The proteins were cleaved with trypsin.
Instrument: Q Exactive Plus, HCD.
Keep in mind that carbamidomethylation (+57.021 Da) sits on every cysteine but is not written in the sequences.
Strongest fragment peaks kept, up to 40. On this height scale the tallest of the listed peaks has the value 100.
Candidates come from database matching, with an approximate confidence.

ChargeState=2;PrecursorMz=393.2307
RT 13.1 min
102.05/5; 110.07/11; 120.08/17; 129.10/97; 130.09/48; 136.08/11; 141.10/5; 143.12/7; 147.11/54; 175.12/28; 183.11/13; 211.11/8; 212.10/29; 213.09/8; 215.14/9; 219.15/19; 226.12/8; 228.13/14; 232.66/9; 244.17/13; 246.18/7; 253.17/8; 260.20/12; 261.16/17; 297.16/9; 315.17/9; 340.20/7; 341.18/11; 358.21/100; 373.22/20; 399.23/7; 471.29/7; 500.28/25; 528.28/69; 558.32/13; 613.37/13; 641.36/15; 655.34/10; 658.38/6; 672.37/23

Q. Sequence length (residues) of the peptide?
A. The peptide has 7 residues.

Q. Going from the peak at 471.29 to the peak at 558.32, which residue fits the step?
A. Spacing 87.03 -> serine (S), residue mass 87.03.

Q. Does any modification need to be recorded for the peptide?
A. No, none to report.

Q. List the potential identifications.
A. LNSLPNK
Confidence: almost certain
Other contenders: -

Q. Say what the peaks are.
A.
| m/z | ion |
|---|---|
| 129.10 | y1-18 |
| 130.09 | y1-17 |
| 147.11 | y1 |
| 211.11 | b2-17 |
| 212.10 | PN internal |
| 228.13 | b2 |
| 261.16 | y2 |
| 297.16 | b3-18 |
| 315.17 | b3 |
| 340.20 | y3-18 |
| 341.18 | y3-17 |
| 358.21 | y3 |
| 471.29 | y4 |
| 558.32 | y5 |
| 655.34 | y6-17 |
| 672.37 | y6 |

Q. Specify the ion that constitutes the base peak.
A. Peak m/z 358.21 -> y3: the last 3 residues (PNK), charge 1+.

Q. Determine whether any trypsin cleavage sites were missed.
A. The peptide contains none.

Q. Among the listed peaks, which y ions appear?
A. y1, y2, y3, y4, y5 and y6.

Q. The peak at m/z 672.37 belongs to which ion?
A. m/z 672.37 is identified as y6, representing the last 6 residues (NSLPNK), charge 1+.